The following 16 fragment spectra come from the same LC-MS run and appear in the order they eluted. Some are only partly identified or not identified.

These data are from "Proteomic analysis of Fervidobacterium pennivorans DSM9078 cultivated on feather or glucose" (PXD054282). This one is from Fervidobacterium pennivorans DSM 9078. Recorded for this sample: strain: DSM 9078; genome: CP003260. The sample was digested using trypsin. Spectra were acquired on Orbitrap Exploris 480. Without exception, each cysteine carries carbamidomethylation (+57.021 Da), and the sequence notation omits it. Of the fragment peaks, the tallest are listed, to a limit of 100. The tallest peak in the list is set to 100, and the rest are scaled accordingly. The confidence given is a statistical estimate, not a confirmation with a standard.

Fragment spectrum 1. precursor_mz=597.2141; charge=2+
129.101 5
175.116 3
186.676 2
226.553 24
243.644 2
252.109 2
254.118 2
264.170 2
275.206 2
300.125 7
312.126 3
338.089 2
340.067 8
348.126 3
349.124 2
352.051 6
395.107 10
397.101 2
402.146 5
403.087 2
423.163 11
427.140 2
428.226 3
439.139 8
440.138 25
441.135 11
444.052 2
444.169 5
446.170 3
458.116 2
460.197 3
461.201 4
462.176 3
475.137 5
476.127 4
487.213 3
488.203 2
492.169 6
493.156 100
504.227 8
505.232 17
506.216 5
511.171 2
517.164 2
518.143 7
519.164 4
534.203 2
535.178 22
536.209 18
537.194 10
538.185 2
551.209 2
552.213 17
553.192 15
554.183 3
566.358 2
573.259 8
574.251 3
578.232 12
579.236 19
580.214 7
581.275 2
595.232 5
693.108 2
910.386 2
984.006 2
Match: no confident match

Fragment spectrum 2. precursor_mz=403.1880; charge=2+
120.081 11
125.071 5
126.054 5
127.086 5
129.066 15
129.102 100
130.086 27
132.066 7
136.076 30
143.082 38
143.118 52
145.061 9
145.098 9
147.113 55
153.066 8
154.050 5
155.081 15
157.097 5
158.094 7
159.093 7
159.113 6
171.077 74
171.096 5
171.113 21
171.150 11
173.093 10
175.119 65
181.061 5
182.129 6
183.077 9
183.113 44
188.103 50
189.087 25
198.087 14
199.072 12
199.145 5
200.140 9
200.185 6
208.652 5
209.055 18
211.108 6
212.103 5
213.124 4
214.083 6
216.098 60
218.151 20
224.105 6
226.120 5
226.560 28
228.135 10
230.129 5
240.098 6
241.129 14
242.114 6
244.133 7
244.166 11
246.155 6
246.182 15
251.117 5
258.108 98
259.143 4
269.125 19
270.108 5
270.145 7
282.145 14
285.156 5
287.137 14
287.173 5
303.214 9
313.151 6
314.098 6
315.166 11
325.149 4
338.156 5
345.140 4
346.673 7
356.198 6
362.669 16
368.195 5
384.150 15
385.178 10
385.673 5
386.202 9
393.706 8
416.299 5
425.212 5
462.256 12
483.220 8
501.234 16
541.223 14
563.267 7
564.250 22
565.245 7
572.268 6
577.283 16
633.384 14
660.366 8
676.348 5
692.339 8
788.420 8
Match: unassigned

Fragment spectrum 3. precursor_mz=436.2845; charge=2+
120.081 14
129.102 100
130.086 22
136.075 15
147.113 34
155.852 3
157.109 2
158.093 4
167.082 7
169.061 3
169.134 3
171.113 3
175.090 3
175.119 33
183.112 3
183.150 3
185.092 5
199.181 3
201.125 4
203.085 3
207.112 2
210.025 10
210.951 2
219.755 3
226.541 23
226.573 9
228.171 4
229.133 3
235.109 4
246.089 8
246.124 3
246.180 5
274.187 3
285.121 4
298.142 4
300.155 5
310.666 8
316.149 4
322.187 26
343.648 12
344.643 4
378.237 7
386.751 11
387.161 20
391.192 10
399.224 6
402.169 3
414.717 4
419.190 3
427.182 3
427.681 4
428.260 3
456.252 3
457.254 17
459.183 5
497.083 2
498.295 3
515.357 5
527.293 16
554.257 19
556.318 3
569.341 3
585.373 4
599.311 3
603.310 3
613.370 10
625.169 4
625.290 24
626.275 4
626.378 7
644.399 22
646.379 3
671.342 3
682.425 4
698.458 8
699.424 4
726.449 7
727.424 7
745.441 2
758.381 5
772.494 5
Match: no confident match

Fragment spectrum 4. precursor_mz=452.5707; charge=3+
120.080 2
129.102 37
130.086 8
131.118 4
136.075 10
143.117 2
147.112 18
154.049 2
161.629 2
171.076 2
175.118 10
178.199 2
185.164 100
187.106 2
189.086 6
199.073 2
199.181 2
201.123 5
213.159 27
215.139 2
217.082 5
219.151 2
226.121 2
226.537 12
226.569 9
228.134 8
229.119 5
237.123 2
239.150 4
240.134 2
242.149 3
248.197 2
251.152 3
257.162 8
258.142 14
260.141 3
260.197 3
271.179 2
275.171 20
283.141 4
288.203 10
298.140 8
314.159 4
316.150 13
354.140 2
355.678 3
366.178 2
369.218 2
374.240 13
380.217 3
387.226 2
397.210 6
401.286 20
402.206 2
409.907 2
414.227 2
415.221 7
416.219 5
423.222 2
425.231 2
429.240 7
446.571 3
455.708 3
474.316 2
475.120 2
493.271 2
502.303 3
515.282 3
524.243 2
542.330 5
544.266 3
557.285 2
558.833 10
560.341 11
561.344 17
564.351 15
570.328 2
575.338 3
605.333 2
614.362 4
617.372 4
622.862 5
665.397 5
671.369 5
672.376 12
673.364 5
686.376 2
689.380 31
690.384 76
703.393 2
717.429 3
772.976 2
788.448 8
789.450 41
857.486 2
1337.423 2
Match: unknown

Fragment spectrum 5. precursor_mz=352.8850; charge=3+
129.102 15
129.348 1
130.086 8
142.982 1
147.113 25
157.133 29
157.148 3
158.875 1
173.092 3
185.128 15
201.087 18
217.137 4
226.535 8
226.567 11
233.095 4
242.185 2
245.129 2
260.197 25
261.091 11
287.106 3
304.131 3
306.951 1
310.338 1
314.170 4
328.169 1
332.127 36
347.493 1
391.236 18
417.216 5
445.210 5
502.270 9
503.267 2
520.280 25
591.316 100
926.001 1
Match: unidentified

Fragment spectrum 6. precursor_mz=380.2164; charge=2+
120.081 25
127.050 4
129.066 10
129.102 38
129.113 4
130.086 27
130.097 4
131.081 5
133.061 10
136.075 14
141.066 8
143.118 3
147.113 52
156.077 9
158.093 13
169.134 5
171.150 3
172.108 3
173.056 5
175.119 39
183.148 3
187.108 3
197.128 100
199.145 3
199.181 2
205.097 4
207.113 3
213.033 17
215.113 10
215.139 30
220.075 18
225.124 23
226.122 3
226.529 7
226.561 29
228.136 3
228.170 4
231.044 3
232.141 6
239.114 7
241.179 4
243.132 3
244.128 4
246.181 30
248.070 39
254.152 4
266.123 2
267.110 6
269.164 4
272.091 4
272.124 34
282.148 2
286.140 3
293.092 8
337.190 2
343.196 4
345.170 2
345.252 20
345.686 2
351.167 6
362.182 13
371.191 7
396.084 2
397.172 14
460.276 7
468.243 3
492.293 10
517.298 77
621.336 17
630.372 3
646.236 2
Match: ELGDVVK
Certainty: 98%
Other contenders: none
PTMs: none; Molecular formula: C33H58N8O12; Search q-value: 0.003; Source protein: Glycosyl transferase (Ferpe_1851, H9UEF8); Taxon: Fervidobacterium pennivorans
Identified fragments: 147.113: y1 +K, 246.181: y2 +V, 345.252: y3 +V, 460.276: y4 +D, 517.298: y5 +G, 243.132: b2 +EL, 129.102: y1-H2O, 130.086: y1-NH3, 228.170: y2-H2O, 225.124: b2-H2O, 282.148: b3-H2O, 397.172: b4-H2O, 215.139: a2, 272.124: GDV internal, 286.140: LGD internal, 371.191: GDVV internal

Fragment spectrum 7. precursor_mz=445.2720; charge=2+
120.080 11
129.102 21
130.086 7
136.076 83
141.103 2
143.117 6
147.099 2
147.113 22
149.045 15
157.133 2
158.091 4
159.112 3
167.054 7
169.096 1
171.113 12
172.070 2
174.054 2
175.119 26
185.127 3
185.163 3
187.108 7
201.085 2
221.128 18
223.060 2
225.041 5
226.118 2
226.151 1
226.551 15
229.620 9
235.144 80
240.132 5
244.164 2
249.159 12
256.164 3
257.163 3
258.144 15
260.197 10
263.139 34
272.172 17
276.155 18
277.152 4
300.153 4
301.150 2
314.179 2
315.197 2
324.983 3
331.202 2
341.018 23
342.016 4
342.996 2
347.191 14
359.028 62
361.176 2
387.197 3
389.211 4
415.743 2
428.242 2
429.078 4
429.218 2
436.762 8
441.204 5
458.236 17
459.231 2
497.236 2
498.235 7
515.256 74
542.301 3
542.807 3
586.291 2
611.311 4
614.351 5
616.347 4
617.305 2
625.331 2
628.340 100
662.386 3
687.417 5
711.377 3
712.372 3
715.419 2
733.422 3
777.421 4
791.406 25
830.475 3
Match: RAFAIGVR
Certainty: 60%
Other contenders: none
Identified fragments: 175.119: y1 +R, 331.202: y3 +GV, 662.386: y6 +FAI, 733.422: y7 +A, 616.347: b6, 715.419: b7 +V, 158.091: y1-NH3, 314.179: y3-NH3, 429.218: b4-NH3, 542.301: b5-NH3, 687.417: a7, 120.080: Imm-F

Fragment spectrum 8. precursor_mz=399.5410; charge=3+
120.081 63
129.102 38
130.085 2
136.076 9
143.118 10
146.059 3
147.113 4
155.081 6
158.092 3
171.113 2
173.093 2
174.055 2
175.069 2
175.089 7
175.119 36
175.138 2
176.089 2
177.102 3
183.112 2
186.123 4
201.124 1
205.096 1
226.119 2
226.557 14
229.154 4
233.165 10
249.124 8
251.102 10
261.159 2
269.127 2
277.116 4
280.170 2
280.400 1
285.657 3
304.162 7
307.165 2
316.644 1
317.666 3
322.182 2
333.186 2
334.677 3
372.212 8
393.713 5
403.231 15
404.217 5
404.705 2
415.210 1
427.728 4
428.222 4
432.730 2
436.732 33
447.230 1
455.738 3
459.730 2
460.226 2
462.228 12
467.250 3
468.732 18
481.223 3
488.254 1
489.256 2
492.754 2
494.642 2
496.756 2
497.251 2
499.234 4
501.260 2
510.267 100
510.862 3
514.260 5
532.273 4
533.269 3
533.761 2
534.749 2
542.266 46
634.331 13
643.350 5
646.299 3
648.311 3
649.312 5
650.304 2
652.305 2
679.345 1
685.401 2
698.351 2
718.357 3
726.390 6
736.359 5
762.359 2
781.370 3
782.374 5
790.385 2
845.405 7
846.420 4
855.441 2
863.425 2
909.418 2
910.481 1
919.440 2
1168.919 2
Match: IFEM(+15.99)TRLDR
Certainty: 90%
Other contenders: none
PTMs: oxidation on M4; Molecular formula: C51H85N15O16S; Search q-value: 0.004; Source protein: Anti-sigma factor antagonist (Ferpe_1887, H9UEJ3); Taxon: Fervidobacterium pennivorans
Identified fragments: 175.119: y1 +R, 403.231: y3 +LD, 280.170: y4^2+ +R, 468.732: y7^2+ +EM(+15.99)T, 542.266: y8^2+ +F, 261.159: b2 +IF, 158.092: y1-NH3, 643.350: y5-NH3, 322.182: y5-NH3^2+, 790.385: y6-NH3, 436.732: y7-CH4SO^2+, 459.730: y7-H2O^2+, 510.267: y8-CH4SO^2+, 233.165: a2, 120.081: Imm-F

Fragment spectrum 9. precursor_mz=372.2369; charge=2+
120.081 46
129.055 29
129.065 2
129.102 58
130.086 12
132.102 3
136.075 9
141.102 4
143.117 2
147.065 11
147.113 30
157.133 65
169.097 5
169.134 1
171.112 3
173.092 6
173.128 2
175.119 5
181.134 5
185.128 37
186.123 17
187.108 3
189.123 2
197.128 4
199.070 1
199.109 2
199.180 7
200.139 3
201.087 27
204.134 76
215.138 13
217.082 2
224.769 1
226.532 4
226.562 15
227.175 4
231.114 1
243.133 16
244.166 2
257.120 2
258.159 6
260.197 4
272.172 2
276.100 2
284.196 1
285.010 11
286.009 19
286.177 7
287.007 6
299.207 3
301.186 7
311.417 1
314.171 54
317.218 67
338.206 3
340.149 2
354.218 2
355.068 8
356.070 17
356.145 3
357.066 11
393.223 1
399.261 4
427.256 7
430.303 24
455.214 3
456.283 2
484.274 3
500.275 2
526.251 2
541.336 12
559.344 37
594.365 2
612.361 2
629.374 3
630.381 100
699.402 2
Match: IAEILGK
Certainty: 95%
Other contenders: none
PTMs: none; Molecular formula: C34H62N8O10; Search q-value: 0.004; Source protein: Methyl-accepting chemotaxis protein (Ferpe_0367, H9UAG4); Taxon: Fervidobacterium pennivorans
Identified fragments: 147.113: y1 +K, 204.134: y2 +G, 317.218: y3 +L, 430.303: y4 +I, 559.344: y5 +E, 630.381: y6 +A, 185.128: b2 +IA, 314.171: b3 +E, 427.256: b4 +I, 129.102: y1-H2O, 130.086: y1-NH3, 186.123: y2-H2O, 187.108: y2-NH3, 299.207: y3-H2O, 541.336: y5-H2O, 157.133: a2, 286.177: a3, 399.261: a4, 143.117: LG-CO internal, 171.112: LG internal, 173.092: AE-CO internal, 199.180: IL-CO internal, 201.087: AE internal, 215.138: EI-CO internal, 227.175: IL internal, 243.133: EI internal, 284.196: ILG internal

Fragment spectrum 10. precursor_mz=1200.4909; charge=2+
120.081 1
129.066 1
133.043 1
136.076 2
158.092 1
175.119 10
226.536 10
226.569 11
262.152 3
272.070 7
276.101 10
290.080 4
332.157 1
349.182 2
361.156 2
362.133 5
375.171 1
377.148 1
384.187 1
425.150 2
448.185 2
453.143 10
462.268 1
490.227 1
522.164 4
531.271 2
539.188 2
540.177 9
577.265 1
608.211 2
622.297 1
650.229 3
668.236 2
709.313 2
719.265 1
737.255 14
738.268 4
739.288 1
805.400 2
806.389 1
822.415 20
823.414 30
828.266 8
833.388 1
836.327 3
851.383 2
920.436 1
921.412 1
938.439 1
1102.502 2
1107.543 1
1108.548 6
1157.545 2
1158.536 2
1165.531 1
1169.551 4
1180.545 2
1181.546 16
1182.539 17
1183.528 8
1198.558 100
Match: unidentified

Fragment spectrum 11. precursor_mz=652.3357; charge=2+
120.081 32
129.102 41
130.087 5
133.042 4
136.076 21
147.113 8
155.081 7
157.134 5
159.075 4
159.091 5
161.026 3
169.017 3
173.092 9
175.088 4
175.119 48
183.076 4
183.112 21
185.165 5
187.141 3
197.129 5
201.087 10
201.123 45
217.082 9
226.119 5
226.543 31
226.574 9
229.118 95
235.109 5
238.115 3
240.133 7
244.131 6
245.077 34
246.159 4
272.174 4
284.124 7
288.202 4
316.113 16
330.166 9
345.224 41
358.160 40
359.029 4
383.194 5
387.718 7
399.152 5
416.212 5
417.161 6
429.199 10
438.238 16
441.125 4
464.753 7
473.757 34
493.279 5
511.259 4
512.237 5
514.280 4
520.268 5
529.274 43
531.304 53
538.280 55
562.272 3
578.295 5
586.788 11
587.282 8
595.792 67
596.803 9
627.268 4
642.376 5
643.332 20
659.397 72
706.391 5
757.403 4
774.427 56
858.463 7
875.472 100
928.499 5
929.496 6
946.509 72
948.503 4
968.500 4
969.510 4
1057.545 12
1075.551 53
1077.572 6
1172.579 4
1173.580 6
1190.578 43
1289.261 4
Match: none found

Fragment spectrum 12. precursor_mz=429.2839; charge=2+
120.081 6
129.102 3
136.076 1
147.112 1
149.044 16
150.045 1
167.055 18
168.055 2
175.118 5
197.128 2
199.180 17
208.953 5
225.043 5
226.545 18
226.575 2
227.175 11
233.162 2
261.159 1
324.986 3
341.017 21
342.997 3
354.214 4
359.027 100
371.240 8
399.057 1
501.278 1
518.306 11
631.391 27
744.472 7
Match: ILLFPVR
Certainty: 90%
Other contenders: none
PTMs: none; Molecular formula: C43H72N10O8; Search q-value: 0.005; Source protein: CRISPR-associated protein, Cmr4 family (Ferpe_1534, H9UDK9); Taxon: Fervidobacterium pennivorans
Identified fragments: 175.118: y1 +R, 371.240: y3 +PV, 518.306: y4 +F, 631.391: y5 +L, 744.472: y6 +L, 227.175: b2 +IL, 354.214: y3-NH3, 501.278: y4-NH3, 199.180: a2, 120.081: Imm-F

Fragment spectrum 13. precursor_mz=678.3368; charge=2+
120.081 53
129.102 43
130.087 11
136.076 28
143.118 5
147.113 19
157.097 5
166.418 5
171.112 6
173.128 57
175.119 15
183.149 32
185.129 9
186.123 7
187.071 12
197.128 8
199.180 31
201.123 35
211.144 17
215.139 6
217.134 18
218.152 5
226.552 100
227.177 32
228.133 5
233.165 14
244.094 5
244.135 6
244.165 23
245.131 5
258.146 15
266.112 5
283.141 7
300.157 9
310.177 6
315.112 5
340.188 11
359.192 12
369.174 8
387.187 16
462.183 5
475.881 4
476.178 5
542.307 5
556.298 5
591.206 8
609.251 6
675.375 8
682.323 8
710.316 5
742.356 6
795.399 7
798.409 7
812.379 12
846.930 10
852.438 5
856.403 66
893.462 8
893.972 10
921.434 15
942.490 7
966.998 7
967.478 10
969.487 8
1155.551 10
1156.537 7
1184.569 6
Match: SLGEIPGCFFTK
Certainty: 95%
Other contenders: none
PTMs: only the fixed ones; Molecular formula: C62H94N14O18S; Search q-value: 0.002; Source protein: Cytosolic protein (Ferpe_1026, H9UC91); Taxon: Fervidobacterium pennivorans
Identified fragments: 147.113: y1 +K, 856.403: y7, 969.487: y8 +I, 1155.551: y10 +GE, 201.123: b2 +SL, 258.146: b3 +G, 387.187: b4 +E, 129.102: y1-H2O, 130.087: y1-NH3, 369.174: b4-H2O, 173.128: a2, 359.192: a4, 300.157: LGE internal, 315.112: PGC internal, 340.188: EIP internal, 462.183: PGCF internal, 609.251: PGCFF internal, 120.081: Imm-F

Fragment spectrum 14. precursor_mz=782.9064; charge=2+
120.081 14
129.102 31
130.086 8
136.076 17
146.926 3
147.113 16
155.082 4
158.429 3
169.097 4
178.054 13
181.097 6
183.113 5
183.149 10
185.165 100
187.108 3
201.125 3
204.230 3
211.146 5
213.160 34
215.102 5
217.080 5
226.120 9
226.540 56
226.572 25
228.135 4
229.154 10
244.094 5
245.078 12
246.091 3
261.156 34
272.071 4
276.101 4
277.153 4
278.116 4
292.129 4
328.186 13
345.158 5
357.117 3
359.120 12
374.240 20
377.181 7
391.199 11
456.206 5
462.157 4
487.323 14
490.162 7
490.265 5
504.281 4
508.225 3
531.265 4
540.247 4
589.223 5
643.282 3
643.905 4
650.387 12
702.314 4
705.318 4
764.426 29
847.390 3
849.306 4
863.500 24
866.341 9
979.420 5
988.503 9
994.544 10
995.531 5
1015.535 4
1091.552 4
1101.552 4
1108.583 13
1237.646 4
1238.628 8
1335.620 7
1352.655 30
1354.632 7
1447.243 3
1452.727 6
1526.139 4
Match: no reliable match

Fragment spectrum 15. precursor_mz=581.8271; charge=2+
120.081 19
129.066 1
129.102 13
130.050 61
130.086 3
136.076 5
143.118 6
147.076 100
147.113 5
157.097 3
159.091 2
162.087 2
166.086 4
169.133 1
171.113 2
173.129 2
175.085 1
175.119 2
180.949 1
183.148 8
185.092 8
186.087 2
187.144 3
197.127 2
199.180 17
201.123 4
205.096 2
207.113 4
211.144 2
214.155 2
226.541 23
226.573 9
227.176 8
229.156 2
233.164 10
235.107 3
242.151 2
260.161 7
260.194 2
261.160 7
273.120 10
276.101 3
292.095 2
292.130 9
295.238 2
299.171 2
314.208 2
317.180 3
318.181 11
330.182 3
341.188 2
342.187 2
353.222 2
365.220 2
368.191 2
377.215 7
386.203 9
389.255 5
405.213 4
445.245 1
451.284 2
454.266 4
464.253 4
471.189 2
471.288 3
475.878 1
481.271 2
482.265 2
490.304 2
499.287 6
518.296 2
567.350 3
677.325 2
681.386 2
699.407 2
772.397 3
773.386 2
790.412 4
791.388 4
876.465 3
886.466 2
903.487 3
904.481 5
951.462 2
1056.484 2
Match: unassigned

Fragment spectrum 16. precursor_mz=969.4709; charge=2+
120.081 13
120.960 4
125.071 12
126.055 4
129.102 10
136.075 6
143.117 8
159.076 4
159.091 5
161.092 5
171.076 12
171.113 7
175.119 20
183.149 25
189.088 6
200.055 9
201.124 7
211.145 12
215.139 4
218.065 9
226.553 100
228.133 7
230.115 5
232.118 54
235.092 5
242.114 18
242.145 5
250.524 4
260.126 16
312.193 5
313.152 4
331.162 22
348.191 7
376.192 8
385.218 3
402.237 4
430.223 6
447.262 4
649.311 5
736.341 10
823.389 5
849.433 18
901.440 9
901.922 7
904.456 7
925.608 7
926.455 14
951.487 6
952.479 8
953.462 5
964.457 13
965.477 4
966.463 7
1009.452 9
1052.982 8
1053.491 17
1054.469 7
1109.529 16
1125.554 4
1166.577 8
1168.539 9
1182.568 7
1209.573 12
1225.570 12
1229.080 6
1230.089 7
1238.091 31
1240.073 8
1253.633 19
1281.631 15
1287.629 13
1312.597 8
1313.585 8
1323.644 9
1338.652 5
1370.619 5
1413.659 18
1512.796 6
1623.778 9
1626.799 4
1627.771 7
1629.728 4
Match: no peptide assigned